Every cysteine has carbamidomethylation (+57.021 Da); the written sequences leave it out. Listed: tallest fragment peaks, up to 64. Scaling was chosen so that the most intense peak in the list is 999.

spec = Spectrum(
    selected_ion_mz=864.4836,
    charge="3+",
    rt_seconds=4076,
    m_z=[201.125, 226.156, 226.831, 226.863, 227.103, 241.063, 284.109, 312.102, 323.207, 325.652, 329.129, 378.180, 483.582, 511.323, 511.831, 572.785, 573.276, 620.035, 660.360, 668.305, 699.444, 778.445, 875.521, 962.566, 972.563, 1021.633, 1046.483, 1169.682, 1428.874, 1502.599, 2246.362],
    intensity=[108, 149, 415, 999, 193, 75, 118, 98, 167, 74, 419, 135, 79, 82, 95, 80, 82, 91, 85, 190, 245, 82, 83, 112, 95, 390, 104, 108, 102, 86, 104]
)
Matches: {"CPAPELPGGPSVFIFPPKPKDVLK via the M+1 peak": 0.60}
Neutral mass: 2590.429 Da (M+1 peak)
Ions assigned:
ion	m/z
y6	699.44
y9	1021.63
y9²⁺	511.32
y12	1428.87
y22³⁺	778.45
b3	329.13
b6	668.31
internal PPK	323.21

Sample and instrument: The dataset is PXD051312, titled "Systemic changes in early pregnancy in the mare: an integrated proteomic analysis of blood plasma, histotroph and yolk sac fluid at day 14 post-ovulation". The sample derives from Equus caballus. The sample: health: non-pregnant; time: day 14 post-ovulation. Digestion was done with trypsin. Fragmentation used: HCD.